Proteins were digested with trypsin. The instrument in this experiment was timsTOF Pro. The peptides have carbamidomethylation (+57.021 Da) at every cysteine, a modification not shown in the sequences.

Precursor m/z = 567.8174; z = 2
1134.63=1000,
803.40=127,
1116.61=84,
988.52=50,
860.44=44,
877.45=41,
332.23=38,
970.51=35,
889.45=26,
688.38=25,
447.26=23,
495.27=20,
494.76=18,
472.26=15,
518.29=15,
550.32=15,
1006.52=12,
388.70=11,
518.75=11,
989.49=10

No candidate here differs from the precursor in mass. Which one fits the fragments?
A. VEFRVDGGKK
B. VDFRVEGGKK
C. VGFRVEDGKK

C

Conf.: confident, 99%
Identified fragments: {"1134.63": "parent", "803.40": "b7", "988.52": "b9", "860.44": "b8", "332.23": "y3", "970.51": "b9-H2O", "688.38": "b6", "447.26": "y4", "495.27": "b9(2+) iso1", "494.76": "b9(2+)", "518.29": "y9(2+)"}